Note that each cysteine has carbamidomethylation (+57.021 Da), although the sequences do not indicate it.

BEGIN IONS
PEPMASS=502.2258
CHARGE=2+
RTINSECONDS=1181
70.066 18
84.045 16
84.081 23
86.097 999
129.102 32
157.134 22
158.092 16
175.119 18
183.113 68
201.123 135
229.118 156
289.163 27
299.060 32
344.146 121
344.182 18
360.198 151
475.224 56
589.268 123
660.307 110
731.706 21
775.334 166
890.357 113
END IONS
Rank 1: LDDANDAGGR (99%)
Mods: none | Calculated mass: 1002.4367 Da | Share of listed intensity explained: 90% | Cleavages seen: 8 of 9 | Measured neutral mass: 1002.437 Da | Residues the ladder does not order: none
Ions assigned: imm(L/I) (86.097), y1-NH3 (158.092), y1 (175.119), a2 (201.123), b2 (229.118), y3 (289.163), b3 (344.146), y4 (360.198), y5 (475.224), y6 (589.268), y7 (660.307), y8 (775.334), y9 (890.357)

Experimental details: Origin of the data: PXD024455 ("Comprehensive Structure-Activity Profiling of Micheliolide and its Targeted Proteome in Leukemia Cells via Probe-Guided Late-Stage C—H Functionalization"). Organism of origin: Homo sapiens. The peptides result from digestion with trypsin. The instrument in this experiment was Q Exactive Plus; ions were fragmented by HCD.